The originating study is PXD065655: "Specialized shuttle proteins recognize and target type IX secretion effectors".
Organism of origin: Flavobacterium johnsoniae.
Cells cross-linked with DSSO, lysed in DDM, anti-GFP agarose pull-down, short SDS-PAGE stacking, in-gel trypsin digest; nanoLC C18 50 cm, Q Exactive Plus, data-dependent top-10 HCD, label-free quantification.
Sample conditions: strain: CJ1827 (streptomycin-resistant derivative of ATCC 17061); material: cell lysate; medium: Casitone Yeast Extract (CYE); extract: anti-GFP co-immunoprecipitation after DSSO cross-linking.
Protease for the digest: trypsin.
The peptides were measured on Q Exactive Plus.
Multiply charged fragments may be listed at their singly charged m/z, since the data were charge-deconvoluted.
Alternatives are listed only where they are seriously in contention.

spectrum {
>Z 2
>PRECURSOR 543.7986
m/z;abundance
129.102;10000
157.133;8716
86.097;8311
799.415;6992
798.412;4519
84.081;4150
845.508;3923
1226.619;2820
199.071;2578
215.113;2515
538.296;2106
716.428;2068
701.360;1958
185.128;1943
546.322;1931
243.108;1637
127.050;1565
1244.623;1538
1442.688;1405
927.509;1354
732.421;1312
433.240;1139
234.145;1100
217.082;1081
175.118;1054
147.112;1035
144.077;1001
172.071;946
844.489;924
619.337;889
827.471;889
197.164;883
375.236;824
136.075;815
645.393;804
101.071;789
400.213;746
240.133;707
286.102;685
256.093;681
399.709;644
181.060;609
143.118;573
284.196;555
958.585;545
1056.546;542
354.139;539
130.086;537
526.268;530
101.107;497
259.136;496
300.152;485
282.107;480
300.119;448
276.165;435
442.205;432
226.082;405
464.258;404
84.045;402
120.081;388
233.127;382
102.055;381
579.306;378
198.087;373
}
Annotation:
y1 +K: 147.112
y2 +S: 234.145
y4 +AQ: 433.240
y5 +L: 546.322
y6 +V: 645.393
y7 +A: 716.428
y8 +Q: 844.489
b1 +(+57.02)-N: 172.071
b2 +A: 243.108
b4 +QA: 442.205
y1-H2O: 129.102
y1-NH3: 130.086
y8-NH3: 827.471
b2-NH3: 226.082
b3-NH3: 354.139
a1: 144.077
a2: 215.113
internal AVL: 284.196
imm(Q-NH3): 84.045
imm(K-NH3): 84.081
imm(L/I): 86.097
imm(Q): 101.071
imm(K): 101.107
Rank 1: (+57.02)-NAQAVLAQSK
How sure: 0.80